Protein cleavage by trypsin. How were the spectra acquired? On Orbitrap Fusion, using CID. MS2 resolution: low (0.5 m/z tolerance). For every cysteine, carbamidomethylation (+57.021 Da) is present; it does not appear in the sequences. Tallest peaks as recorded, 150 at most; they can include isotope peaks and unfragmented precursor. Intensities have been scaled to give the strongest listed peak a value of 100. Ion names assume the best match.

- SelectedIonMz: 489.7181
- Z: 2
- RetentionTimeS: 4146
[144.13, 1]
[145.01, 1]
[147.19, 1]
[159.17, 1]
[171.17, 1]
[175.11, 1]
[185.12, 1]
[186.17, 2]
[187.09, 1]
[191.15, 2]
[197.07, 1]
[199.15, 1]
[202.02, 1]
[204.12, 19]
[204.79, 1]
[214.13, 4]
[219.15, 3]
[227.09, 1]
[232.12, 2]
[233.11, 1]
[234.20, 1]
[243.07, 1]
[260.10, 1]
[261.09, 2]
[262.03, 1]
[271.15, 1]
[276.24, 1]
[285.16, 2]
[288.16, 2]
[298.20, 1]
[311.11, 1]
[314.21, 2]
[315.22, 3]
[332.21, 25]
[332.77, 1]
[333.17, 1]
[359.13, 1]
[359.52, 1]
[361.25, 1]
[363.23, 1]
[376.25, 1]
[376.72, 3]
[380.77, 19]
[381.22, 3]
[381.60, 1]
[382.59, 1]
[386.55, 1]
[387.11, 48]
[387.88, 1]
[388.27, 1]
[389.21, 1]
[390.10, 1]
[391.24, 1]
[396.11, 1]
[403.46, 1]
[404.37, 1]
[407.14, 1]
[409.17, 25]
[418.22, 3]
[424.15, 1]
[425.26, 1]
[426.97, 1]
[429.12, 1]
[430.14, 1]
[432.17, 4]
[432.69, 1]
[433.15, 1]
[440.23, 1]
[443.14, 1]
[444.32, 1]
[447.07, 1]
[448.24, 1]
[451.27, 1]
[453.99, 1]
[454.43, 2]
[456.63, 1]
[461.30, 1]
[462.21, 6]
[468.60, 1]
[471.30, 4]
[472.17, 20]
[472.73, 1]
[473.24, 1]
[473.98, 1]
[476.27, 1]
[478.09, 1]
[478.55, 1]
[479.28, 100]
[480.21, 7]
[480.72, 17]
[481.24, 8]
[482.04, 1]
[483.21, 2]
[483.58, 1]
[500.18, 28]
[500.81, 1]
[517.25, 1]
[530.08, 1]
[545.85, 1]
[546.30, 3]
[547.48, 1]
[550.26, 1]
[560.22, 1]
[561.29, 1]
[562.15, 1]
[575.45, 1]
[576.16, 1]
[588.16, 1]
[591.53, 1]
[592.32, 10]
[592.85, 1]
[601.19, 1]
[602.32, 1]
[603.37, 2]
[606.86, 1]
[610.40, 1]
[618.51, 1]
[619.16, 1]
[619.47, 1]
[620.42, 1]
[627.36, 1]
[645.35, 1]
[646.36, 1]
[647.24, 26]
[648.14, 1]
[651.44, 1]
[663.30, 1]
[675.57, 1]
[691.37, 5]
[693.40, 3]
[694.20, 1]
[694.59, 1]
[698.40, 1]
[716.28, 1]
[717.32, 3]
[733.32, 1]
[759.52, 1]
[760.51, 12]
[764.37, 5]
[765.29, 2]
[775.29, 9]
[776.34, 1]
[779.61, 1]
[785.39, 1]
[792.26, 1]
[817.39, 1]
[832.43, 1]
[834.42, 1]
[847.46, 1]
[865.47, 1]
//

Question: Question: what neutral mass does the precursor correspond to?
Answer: Multiplying (m/z − 1.00728) by 2 gives a neutral mass of 977.422 Da.

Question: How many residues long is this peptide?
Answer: 8 residues long.

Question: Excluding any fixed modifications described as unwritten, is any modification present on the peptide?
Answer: Yes. Modification entry: cyclisation to pyroglutamate on the N-terminus.

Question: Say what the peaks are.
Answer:
y2+ 204.12
y3+ 332.21
y4+ 479.28
y5+ 592.32
y6++ 376.72
b3+ 387.11
b4+ 500.18
b5+ 647.24
b6+ 775.29
y3-NH3+ 315.22
y4-NH3+ 462.21
a4+ 472.17
precursor-H2O++ 480.72
y4+ isotope 480.21
b5+ isotope 648.14
b6+ isotope 776.34

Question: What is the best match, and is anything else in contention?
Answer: (pyro)-QDCIFQGK - 99%

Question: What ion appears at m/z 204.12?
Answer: m/z 204.12, ion y2+, the last 2 residues (GK), charge 1+.

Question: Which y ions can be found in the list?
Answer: y2, y3, y4, y5 and y6.

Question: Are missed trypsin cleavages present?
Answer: None.

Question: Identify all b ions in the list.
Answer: b3, b4, b5 and b6.